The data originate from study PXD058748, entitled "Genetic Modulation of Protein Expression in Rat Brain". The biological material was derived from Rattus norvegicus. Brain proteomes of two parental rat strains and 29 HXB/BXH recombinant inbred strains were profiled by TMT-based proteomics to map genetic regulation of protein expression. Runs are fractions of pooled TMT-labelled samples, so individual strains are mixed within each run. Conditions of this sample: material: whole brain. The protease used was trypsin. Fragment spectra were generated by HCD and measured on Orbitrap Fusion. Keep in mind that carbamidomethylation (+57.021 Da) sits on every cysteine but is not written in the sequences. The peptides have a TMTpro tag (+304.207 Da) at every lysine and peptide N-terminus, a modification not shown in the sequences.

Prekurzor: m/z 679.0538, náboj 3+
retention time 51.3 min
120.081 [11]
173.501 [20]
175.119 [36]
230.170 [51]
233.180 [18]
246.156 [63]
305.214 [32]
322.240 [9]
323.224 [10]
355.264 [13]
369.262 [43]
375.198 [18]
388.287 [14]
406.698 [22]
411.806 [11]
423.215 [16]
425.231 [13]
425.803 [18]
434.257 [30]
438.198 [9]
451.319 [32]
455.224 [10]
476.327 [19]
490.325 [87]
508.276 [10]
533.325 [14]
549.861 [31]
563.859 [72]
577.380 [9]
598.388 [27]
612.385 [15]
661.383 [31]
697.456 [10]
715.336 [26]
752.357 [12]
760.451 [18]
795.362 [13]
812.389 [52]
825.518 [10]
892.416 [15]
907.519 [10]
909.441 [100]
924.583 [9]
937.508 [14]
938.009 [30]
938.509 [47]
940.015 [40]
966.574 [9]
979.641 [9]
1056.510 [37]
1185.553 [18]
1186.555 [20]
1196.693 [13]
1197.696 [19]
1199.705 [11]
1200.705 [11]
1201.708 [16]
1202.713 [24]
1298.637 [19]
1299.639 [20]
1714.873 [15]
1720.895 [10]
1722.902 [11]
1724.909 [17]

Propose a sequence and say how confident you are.
  KIEFPPPNEEAR (confident)

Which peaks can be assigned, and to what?
120.08 immonium F, 175.12 y1, 246.16 y2, 305.21 intact tag, 369.26 b1^2+, 375.20 y3, 406.70 y7^2+, 425.80 b2^2+, 438.20 internal PPNE, 455.22 y8^2+, 490.33 b3^2+, 563.86 b4^2+, 612.39 b5^2+, 715.34 y6, 795.36 y7-NH3, 812.39 y7, 892.42 y8-NH3, 909.44 y8, 979.64 b3, 1056.51 y9, 1185.55 y10, 1186.56 y10 isotope, 1298.64 y11, 1299.64 y11 isotope

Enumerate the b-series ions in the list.
b1, b2, b3, b4 and b5.